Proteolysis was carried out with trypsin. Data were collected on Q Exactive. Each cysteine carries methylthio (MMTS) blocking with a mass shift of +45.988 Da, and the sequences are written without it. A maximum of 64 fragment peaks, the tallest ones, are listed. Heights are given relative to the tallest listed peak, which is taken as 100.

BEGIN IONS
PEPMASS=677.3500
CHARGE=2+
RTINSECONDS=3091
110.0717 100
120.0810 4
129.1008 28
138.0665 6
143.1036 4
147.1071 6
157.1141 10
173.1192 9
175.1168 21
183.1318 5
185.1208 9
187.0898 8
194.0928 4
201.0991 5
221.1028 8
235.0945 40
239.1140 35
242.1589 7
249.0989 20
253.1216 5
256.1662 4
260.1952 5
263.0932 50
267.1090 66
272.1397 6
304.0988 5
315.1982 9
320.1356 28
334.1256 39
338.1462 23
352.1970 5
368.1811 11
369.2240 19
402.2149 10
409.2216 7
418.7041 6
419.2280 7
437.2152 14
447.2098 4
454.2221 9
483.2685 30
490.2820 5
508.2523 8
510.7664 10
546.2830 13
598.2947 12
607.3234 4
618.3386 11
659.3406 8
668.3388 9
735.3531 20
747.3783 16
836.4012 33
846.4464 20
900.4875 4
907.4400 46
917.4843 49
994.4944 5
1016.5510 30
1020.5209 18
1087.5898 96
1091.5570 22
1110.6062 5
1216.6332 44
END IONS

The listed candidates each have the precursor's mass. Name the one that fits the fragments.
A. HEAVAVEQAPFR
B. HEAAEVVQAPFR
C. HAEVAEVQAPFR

Selected: A, HEAVAVEQAPFR.

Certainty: 0.99
Identified fragments:
| m/z | ion |
|---|---|
| 110.0717 | immonium H |
| 120.0810 | immonium F |
| 175.1168 | y(1) |
| 239.1140 | a(2) |
| 249.0989 | b(2)-H2O |
| 267.1090 | b(2) |
| 320.1356 | b(3)-H2O |
| 338.1462 | b(3) |
| 402.2149 | y(3)-NH3 |
| 409.2216 | a(4) |
| 437.2152 | b(4) |
| 490.2820 | y(4) |
| 508.2523 | b(5) |
| 607.3234 | b(6) |
| 618.3386 | y(5) |
| 668.3388 | precursor-H2O²⁺ |
| 747.3783 | y(6) |
| 846.4464 | y(7) |
| 917.4843 | y(8) |
| 1016.5510 | y(9) |
| 1087.5898 | y(10) |
| 1216.6332 | y(11) |
Probable second peptide in the scan: CLALATHDNPPR (2+, m/z 677.32): b(3) 334.1256, y(3) 369.2240, b(4) 447.2098, y(4) 483.2685, y(5) 598.2947, y(6) 735.3531, y(7) 836.4012, y(8) 907.4400, y(9) 1020.5209, y(10) 1091.5570